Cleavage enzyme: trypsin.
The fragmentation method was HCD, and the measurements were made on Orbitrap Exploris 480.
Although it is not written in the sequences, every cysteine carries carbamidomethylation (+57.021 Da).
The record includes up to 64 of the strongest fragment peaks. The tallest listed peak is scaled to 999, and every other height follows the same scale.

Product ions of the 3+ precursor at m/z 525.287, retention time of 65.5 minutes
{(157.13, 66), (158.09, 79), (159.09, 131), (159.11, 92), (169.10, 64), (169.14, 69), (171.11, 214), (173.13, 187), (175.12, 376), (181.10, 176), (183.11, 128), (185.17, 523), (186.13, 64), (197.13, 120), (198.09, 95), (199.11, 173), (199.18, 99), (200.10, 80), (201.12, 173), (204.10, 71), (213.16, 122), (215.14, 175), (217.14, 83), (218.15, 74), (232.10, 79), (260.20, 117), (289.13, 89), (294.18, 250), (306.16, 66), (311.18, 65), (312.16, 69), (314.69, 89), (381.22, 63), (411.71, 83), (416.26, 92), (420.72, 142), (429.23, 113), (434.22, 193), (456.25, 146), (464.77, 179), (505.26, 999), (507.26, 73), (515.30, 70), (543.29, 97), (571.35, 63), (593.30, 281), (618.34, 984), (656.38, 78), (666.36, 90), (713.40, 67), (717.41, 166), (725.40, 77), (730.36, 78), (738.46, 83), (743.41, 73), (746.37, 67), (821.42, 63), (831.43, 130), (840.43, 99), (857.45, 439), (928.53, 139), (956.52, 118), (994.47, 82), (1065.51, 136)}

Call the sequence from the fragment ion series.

In neutral form, the 3+ precursor at m/z 525.287 has a mass of 1572.839 Da.

The y series goes from the C-terminus, and its starting value is water plus a proton (19.018):
y1 175.12: +156.10 = R
y2 306.16: +131.04 = M
y3 434.22: +128.06 = Q
y4 505.26: +71.04 = A
y5 618.34: +113.08 = L/I
y6 717.41: +99.07 = V
Remainder from the last y ion to MH+: 856.44 = residues left unassigned

b ladder, starting at 1.007 for a proton, read from the N-terminus:
b(n) 543.29: +542.28 = residues left unassigned
b(n) 656.38: +113.09 = L/I
b(n) 743.41: +87.03 = S
b(n) 857.45: +114.04 = N
b(n) 956.52: +99.07 = V

What the steps support is [542.28 Da]LSNVLAQMR; they leave the rest open. Any L could be I.

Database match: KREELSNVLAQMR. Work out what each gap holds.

542.28 = KREE (calculated 542.281)
Peptide mass: 1572.841 Da (calculated).

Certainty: 90%
Interpreted peaks: y4 505.26, y5 618.34, b7 857.45, y1 175.12, y3 434.22, internal-LS-CO 173.13, internal-LS 201.12, y6 717.41, b7-NH3 2+ 420.72, a8 928.53, internal-LS-H2O 183.11, b8 956.52, b7 2+ 429.23, b7-NH3 840.43, b4 543.29, y2-NH3 289.13, internal-AQ 200.10, y1-NH3 158.09, b5 656.38, b6-H2O 725.40, b6 743.41, a4 515.30, y2 306.16
Likely interfering peptide: VIPTVAYTHPDYAK/3 at m/z 525.62, with b2 213.16, y2 218.15, y3 381.22, y5 593.30, y6 730.36, y8 994.47, y9 1065.51